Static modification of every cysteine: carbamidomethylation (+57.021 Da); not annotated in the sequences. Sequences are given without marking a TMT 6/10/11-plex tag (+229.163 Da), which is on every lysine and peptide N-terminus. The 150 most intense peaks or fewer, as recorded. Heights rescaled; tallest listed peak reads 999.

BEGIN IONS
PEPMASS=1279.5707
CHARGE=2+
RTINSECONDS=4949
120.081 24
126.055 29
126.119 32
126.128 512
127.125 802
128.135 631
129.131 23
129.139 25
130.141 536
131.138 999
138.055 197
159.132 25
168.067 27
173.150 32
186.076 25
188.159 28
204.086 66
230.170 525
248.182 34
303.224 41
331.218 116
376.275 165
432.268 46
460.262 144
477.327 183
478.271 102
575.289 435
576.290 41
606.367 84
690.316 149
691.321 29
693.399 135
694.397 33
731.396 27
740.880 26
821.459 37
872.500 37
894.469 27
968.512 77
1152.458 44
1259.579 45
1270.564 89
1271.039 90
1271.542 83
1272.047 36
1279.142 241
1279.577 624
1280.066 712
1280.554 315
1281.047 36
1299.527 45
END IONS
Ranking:
1) TEN(+0.98)DCSSQFCMFQSETK	99%
PTMs: deamidation on N3
Formula: C100[13C]8H166N24[15N]2O39S3
Theoretical neutral mass: 2557.1177 Da
Precursor mass error: +3.6 ppm
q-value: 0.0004
From protein: Serotransferrin (TF, A0ABI7XZV6)
Protein's organism: Felis catus
Order taken from the database: C5-Q8, C10-M11
Peak assignments: immonium F = 120.081; reporter ion = 126.119; reporter ion = 126.128; reporter ion = 127.125; reporter ion = 128.135; reporter ion = 129.131; reporter ion = 129.139; reporter ion = 130.141; reporter ion = 131.138; intact tag = 230.170; a1 = 303.224; b1 = 331.218; y1 = 376.275; a2 = 432.268; b2 = 460.262; y2 = 477.327; b3 = 575.289; b3 isotope = 576.290; y3 = 606.367; b4 = 690.316; b4 isotope = 691.321; y4 = 693.399; y4 isotope = 694.397; y5 = 821.459; y6 = 968.512; b8 = 1152.458; y8 = 1259.579; prec-18^2+ = 1270.564; prec-17^2+ = 1271.039; a9 = 1271.542; b9 = 1299.527

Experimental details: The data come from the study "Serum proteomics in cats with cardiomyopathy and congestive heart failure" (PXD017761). The specimen is from Felis catus. The study looks for serum protein biomarkers of feline primary cardiomyopathy with congestive heart failure. Serum from cats with cardiomyopathy and congestive heart failure, cats with asymptomatic cardiomyopathy and healthy cats was compared by TMT-based quantitative proteomics. Each run is a TMT sixplex pool of five samples plus a pooled internal standard. Recorded for this sample: material: serum. The proteins were cleaved with trypsin. The measurements were made on Q Exactive.